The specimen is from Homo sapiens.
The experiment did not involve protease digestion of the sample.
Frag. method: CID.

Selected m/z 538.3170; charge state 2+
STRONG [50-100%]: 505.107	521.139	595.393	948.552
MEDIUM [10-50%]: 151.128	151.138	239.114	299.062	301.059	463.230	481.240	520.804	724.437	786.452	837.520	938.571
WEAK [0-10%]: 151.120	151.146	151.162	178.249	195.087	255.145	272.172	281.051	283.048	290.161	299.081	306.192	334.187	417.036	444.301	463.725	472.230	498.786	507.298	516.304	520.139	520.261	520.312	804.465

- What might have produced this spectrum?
  HTLEPLIPR [almost certain, 99%]

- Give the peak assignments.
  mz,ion
595.39,y5
837.52,y7
463.23,b4-18
938.57,y8
724.44,y6
239.11,b2
786.45,b7-18
481.24,b4
272.17,y2
804.47,b7
334.19,b3-18
255.15,y2-17

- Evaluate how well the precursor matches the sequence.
  The deviation from the calculated m/z of 538.3166 is +0.8 ppm.

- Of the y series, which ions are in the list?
  y2, y5, y6, y7 and y8.

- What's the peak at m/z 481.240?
  The peak at m/z 481.240 comes from b4, that is, the first 4 residues (HTLE), charge 1+.